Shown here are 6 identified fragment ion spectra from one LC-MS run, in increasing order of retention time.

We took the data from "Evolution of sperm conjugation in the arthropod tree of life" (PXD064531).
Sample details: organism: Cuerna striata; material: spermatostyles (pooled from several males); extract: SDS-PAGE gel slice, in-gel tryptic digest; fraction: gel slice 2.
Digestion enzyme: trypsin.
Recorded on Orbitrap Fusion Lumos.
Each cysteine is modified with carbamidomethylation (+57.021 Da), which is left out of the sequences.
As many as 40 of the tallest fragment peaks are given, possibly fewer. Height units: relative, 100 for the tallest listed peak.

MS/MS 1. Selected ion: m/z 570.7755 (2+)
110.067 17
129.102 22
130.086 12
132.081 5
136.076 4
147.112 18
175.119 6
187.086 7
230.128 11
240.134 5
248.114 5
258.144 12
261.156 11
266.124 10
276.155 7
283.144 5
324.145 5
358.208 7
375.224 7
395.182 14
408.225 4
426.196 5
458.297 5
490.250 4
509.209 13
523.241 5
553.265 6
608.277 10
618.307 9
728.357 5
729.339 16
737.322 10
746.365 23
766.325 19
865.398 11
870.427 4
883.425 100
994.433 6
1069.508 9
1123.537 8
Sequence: AWHQQDVEK
How sure: 0.99
Alternatives: -
Calculated monoisotopic mass: 1139.5360 Da; From protein: Fibrous sheath-interacting protein 2 (g.27574, A0A1B6EJS3)
Ions assigned: 129.10: y1-H2O | 130.09: y1-NH3 | 147.11: y1 | 230.13: a2 | 258.14: y2-H2O | 266.12: int. HQ | 276.16: y2 | 324.15: int. WH | 375.22: y3 | 395.18: b3 | 490.25: y4 | 509.21: int. HQQD | 523.24: b4 | 618.31: y5 | 728.36: y6-H2O | 729.34: y6-NH3 | 746.37: y6 | 766.33: b6 | 865.40: b7 | 883.43: y7 | 994.43: b8 | 1069.51: y8

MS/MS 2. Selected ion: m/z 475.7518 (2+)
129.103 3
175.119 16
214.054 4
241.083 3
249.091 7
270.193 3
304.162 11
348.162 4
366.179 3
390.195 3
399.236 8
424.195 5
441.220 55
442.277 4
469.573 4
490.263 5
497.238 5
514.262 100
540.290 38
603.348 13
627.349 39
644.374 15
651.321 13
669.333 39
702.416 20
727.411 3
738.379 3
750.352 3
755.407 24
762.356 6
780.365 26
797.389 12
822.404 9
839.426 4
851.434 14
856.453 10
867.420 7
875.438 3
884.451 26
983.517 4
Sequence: TM(+15.99)VLISDR
How sure: 0.90
Alternatives: -
Calculated monoisotopic mass: 949.4903 Da; From protein: Uncharacterized protein (g.23426, A0A1B6EKV8)
Ions assigned: 175.12: y1 | 249.09: b2 | 348.16: b3 | 490.26: y4 | 603.35: y5 | 702.42: y6
Probable second peptide in the scan: RLEDLQEVHER (3+), giving 270.19: b2 | 304.16: y2 | 399.24: b3 | 441.22: y3 | 514.26: b4 | 540.29: y4 | 627.35: b5 | 669.33: y5 | 755.41: b6 | 797.39: y6 | 884.45: b7 | 983.52: b8

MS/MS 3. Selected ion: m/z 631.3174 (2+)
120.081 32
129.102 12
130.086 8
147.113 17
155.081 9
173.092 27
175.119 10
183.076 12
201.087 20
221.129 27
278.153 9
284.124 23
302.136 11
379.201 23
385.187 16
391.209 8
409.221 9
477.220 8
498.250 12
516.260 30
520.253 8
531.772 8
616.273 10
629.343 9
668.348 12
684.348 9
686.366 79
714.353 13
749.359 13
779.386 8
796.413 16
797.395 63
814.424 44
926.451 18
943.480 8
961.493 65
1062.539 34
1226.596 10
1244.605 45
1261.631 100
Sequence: RQIDSNPFER
How sure: 0.90
Alternatives: -
Calculated monoisotopic mass: 1260.6211 Da; From protein: Uncharacterized protein (g.33576, A0A1B6GL70)
Ions assigned: 120.08: immonium F | 175.12: y1 | 714.35: b6 | 749.36: y6 | 1261.63: parent

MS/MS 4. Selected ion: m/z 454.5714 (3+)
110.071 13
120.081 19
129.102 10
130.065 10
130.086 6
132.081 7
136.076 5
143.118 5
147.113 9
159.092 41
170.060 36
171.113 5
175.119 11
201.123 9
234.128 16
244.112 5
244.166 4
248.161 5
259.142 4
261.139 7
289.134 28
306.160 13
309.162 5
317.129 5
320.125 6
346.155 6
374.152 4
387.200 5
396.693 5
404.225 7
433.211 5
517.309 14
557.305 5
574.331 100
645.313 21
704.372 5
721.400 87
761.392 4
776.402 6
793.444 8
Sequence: HAVEAHFLYFK
How sure: 0.90
Alternatives: -
Calculated monoisotopic mass: 1360.6928 Da; From protein: Alpha-carbonic anhydrase domain-containing protein (g.42335, A0A1B6GWV9)
Ions assigned: 110.07: immonium H | 120.08: immonium F | 129.10: y1-H2O | 130.09: y1-NH3 | 136.08: immonium Y | 147.11: y1 | 396.69: b7^2 | 645.31: b6
Probable second peptide in the scan: WFGLQTR (2+), giving 175.12: y1 | 404.23: y3 | 517.31: y4 | 574.33: y5 | 721.40: y6

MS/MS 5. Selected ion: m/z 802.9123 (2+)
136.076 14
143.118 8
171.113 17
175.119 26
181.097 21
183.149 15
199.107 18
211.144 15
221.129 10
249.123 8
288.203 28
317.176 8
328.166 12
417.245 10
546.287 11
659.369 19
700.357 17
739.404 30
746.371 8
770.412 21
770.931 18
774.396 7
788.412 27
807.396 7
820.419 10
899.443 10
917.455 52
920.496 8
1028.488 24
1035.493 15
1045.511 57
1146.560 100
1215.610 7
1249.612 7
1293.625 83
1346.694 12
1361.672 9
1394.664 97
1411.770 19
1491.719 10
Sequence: LPTFTQEEIEEIR
How sure: 0.99
Alternatives: -
Calculated monoisotopic mass: 1603.8094 Da
Ions assigned: 171.11: int. PT-CO | 175.12: y1 | 181.10: int. PT-H2O | 183.15: a2 | 199.11: int. PT | 211.14: b2 | 221.13: int. TF-CO | 249.12: int. TF | 288.20: y2 | 417.25: y3 | 546.29: y4 | 659.37: y5 | 746.37: y12^2 | 788.41: y6 | 899.44: y7-H2O | 917.46: y7 | 1028.49: y8-NH3 | 1045.51: y8 | 1146.56: y9 | 1293.63: y10 | 1394.66: y11 | 1491.72: y12

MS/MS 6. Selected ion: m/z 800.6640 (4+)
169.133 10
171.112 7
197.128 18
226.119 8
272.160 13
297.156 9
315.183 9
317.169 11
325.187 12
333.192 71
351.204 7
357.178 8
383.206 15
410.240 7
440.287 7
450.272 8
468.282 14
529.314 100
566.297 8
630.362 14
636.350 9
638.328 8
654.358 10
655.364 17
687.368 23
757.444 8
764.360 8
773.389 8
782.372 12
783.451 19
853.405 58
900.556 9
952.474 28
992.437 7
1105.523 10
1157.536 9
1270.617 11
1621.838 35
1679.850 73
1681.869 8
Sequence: HSVELSEAVVGAEVLPQALLDMSHPDQTVK
How sure: 0.90
Alternatives: -
Calculated monoisotopic mass: 3198.6231 Da; From protein: Sperm-associated antigen 6 (g.19714, A0A1B6F7E2)
Ions assigned: 297.16: int. PQA | 357.18: int. VGAE | 410.24: int. LPQA | 566.30: b5 | 687.37: y6 | 764.36: b7-H2O | 782.37: b7 | 853.41: b8 | 952.47: b9 | 1157.54: y10 | 1270.62: y11 | 1679.85: y15